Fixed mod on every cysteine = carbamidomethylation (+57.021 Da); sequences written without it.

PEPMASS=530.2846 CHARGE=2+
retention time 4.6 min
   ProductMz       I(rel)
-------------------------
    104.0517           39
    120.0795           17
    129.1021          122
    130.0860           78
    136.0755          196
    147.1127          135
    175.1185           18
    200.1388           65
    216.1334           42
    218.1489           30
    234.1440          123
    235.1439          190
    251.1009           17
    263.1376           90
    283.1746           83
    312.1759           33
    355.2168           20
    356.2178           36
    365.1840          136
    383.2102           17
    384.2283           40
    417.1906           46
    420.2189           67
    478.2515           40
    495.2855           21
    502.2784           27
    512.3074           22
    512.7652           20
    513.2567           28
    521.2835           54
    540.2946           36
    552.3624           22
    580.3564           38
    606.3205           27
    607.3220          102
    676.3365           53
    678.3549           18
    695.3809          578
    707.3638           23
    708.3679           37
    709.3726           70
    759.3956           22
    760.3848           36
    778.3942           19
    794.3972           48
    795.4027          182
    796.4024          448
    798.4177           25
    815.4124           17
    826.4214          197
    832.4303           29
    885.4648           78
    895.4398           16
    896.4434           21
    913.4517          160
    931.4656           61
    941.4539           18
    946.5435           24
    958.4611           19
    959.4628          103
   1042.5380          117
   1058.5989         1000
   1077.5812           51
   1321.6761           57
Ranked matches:
* NIRPVDMSK - high, 99%
Formula: C44H78N14O14S
Theoretical neutral mass: 1058.5543 Da
Mass error: +0.4 ppm
Bonds covered: 6 of 8
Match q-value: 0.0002
Measured neutral mass: 1058.555 Da
Order not fixed by the main ion series: N1-I2, P4-V5
Labelled peaks: 104.0517: imm. M, 129.1021: y1-18, 130.0860: y1-17, 147.1127: y1, 200.1388: a2, 216.1334: y2-18, 234.1440: y2, 365.1840: y3, 552.3624: a5, 580.3564: b5, 676.3365: y6, 678.3549: b6-17, 695.3809: b6, 815.4124: y7-17, 826.4214: b7, 832.4303: y7, 895.4398: b8-18, 913.4517: b8

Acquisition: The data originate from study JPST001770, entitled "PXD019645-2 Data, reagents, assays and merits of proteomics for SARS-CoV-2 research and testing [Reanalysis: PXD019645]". Enzyme: trypsin. Data were collected on Orbitrap Fusion Lumos.